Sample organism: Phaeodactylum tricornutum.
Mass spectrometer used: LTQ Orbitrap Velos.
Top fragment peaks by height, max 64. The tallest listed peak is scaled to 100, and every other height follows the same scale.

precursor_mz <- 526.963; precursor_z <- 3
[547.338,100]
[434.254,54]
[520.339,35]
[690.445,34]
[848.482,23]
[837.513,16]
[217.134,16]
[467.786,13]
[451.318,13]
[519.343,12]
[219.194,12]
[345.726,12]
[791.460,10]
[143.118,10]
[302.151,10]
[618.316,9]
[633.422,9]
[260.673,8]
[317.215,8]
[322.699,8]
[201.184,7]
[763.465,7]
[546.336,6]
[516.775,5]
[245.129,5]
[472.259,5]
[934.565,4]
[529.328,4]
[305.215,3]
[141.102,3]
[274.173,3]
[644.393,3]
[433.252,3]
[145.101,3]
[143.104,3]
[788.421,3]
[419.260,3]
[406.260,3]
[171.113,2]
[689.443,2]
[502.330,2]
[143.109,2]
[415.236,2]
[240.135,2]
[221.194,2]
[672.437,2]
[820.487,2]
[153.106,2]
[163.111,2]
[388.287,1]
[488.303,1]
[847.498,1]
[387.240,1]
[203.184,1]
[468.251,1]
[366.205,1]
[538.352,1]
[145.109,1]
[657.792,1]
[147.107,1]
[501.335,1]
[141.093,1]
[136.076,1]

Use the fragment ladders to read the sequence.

The uncharged mass of the precursor at m/z 526.963 (3+) is 1577.867 Da.

From a start of water plus a proton (19.018), the y ions read from the C-terminal end:
y1 451.318: +432.300 = K(+304.21)
y2 618.316: +166.998 = S(+79.97)
y4 788.421: +170.105 = tentatively A + V, or G + L/I, order unknown
Interval from the last y ion to the full peptide (MH+): 790.45 = an unresolved gap

For the b series, read from the N-terminus and start from a proton (1.007):
b1 434.254: +433.247 = E with the terminal +304.21
b2 547.338: +113.084 = L/I
b3 644.393: +97.055 = P
b4 791.460: +147.067 = F
b5 848.482: +57.022 = G
Difference between MH+ less water and the last b ion: 712.38 = an unresolved gap

b 848.482 plus y 618.316 differs from the neutral mass plus two protons by 113.08 = L/I

Peptide match [iTRAQ8plex]-ELPFGLS[Phospho]K[iTRAQ8plex]; calc. mass 1577.868 Da. Telling L from I takes more than these masses.

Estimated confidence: 99%
Peaks accounted for: b2+ (547.338); b1+ (434.254); y2-H3PO4+ (520.339); y4-H3PO4+ (690.445); b5+ (848.482); y5-H3PO4+ (837.513); int(PF-CO) (217.134); y6-H3PO4++ (467.786); y1+ (451.318); a2+ (519.343); y4-H3PO4++ (345.726); b4+ (791.460); int(GL-CO) (143.118); int(PFG) (302.151); y2+ (618.316); y3-H3PO4+ (633.422); y2-H3PO4++ (260.673); y3-H3PO4++ (317.215); a4+ (763.465); y6++ (516.775); int(PF) (245.129); y6-H3PO4+ (934.565); b2-H2O+ (529.328); tag ion (305.215); b3+ (644.393); y4+ (788.421); y5-H3PO4++ (419.260); a1+ (406.260); int(GL) (171.113); int(LPFG) (415.236); a5+ (820.487); y5++ (468.251); y3++ (366.205)